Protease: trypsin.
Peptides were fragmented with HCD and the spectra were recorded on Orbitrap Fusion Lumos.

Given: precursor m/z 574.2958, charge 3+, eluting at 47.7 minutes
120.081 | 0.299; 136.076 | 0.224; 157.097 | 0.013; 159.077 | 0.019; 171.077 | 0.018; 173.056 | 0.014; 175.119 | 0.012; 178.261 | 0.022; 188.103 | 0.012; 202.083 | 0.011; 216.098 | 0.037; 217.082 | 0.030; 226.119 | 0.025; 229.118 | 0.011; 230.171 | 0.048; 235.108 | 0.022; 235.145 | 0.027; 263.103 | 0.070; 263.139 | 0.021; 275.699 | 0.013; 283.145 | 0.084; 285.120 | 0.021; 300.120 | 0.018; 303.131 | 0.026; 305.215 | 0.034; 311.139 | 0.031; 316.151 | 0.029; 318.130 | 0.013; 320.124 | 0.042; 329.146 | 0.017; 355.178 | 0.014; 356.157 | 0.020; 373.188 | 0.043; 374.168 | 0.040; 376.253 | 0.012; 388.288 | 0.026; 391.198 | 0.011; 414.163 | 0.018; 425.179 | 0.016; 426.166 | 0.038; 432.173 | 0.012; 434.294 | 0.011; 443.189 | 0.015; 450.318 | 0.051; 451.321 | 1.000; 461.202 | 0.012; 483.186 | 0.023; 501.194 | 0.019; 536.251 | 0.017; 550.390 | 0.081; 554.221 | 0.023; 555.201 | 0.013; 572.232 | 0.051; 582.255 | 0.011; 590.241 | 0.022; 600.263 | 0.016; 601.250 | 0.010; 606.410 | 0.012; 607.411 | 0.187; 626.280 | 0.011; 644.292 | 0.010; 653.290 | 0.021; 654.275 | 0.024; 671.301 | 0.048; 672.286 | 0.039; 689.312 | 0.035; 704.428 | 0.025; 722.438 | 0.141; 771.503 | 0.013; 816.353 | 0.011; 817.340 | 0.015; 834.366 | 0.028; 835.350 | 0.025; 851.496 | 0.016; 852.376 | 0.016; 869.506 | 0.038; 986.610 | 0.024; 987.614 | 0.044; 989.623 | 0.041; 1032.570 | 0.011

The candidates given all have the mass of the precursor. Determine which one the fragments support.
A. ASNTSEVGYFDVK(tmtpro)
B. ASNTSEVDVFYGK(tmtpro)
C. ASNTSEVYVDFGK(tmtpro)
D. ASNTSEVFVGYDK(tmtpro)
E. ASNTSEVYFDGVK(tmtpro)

E, i.e. ASNTSEVYFDGVK(tmtpro).

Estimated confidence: 0.99
Peak assignments: 120.081 (imm(F)) | 136.076 (imm(Y)) | 157.097 (GV internal) | 159.077 (b2) | 173.056 (DG internal) | 188.103 (NT-CO internal) | 202.083 (SN internal) | 216.098 (NT internal) | 217.082 (SE internal) | 229.118 (EV internal) | 235.108 (FD-CO internal) | 235.145 (VY-CO internal) | 263.103 (FD internal) | 263.139 (VY internal) | 275.699 (y2++) | 283.145 (YF-CO internal) | 285.120 (SNT-H2O internal) | 300.120 (TSE-H2O internal) | 303.131 (SNT internal) | 305.215 (intact tag) | 311.139 (YF internal) | 316.151 (SEV internal) | 318.130 (TSE internal) | 320.124 (FDG internal) | 356.157 (b4-H2O) | 374.168 (b4) | 426.166 (YFD internal) | 432.173 (NTSE internal) | 434.294 (y1-NH3) | 443.189 (b5-H2O) | 451.321 (y1) | 461.202 (b5) | 483.186 (YFDG internal) | 550.390 (y2) | 572.232 (b6-H2O) | 590.241 (b6) | 607.411 (y3) | 671.301 (b7-H2O) | 672.286 (b7-NH3) | 689.312 (b7) | 704.428 (y4-H2O) | 722.438 (y4) | 834.366 (b8-H2O) | 835.350 (b8-NH3) | 851.496 (y5-H2O) | 852.376 (b8) | 869.506 (y5) | 1032.570 (y6)